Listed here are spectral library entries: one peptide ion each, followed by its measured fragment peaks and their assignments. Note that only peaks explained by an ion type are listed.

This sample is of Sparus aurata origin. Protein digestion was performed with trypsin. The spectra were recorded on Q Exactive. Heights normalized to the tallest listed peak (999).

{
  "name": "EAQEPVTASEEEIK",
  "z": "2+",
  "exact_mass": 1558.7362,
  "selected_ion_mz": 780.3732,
  "peaks": [[129.102, 147, "y(1)-H2O"], [147.112, 221, "y(1)"], [183.076, 143, "b(2)-H2O"], [260.196, 170, "y(2)"], [298.175, 83, "int PVT"], [311.134, 724, "b(3)-H2O"], [329.144, 358, "b(3)"], [440.177, 125, "b(4)-H2O"], [458.187, 88, "b(4)"], [551.784, 129, "y(10)^2+"], [734.355, 286, "y(6)"], [805.391, 236, "y(7)"], [906.438, 347, "y(8)"], [1102.561, 999, "y(10)"], [1231.599, 115, "y(11)"]]
}
Reliability: 0.85
Could also be: EQAEPVTASEEEIK [0.10]